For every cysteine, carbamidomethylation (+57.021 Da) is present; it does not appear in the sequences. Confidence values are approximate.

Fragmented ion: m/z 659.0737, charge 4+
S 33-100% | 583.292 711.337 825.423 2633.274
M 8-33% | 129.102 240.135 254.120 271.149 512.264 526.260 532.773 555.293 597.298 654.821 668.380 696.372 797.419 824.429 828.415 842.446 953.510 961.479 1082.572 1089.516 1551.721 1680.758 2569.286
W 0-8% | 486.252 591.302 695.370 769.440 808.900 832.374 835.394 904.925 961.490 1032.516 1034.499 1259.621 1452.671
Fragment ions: {"y4": 526.260, "y5": 597.298, "y6": 711.337, "y7": 824.429, "y8": 961.490, "y9": 1032.516, "y13": 1452.671, "y14": 1551.721, "y15": 1680.758, "y16++": 904.925, "b2": 271.149, "b5": 512.264, "b6": 583.292, "b7": 696.372, "b8": 825.423, "b9": 953.510, "b10": 1082.572, "y15-NH3++": 832.374, "b2-NH3": 254.120, "b10-H2O++": 532.773, "a7": 668.380, "a8": 797.419, "p-NH3++++": 654.821, "p": 2633.274, "internal EKEV": 486.252}
Assignment: NRPGSALEKEVESM(+15.99)GAHLNAYSTR
Confidence: secure
Modifications: oxidation on M14
Molecular formula: C109H177N35O39S
Theoretical neutral mass: 2632.2664 Da
Cleavages seen: 14 of 23
From protein: Cytochrome b-c1 complex subunit 1, mitochondrial (UQCRC1, A0A4X1T0P2)
Position in protein: 111-134
Precursor neutral mass: 2632.266 Da

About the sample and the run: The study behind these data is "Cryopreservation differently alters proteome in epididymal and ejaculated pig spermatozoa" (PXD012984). The sample material stems from Sus scrofa domesticus. Experimental condition: material: spermatozoa. Proteins were cut into peptides with trypsin. The spectra were recorded on TripleTOF 5600.